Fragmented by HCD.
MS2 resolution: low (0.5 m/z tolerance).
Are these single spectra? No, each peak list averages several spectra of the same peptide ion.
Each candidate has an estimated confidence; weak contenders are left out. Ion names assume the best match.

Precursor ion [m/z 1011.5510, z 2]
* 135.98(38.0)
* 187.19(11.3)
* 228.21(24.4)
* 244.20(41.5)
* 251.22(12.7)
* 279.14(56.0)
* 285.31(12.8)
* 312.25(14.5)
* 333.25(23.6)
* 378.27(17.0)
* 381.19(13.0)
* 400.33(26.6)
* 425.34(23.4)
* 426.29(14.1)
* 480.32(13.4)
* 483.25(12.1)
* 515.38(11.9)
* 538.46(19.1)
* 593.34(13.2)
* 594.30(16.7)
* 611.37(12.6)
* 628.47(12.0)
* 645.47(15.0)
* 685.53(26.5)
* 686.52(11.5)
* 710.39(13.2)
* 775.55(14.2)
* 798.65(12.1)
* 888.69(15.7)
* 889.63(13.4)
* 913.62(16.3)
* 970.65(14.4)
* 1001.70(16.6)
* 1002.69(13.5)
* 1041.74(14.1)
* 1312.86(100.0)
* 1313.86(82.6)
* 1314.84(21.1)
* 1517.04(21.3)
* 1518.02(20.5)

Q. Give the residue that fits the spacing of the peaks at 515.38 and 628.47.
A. It works out to 113.09, which fits leucine or isoleucine (L/I) (residue mass 113.08).

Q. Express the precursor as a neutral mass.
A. Neutral mass = 2 × (m/z − 1.00728) = 2021.087 Da.

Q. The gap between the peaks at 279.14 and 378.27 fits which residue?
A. The interval measures 99.13 and matches valine (V), residue mass 99.07.

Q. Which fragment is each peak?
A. 244.20 [y2], 251.22 [a2], 279.14 [b2], 378.27 [b3], 400.33 [y4], 515.38 [y5], 611.37 [y6-NH3], 628.47 [y6], 710.39 [b6], 775.55 [y7], 888.69 [y8], 1001.70 [y9], 1312.86 [y12], 1313.86 [y12 iso1], 1517.04 [y14], 1518.02 [y14 iso1]

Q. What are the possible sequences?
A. YDVQGFPTIILFIDGVPK, 99%

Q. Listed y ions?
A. y2, y4, y5, y6, y7, y8, y9, y12 and y14.

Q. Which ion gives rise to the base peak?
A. The peak at m/z 1312.86 is y12: the last 12 residues (PTIILFIDGVPK), charge 1+.

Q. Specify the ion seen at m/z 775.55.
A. The peak at m/z 775.55 is the ion y7, which here means the last 7 residues (FIDGVPK), charge 1+.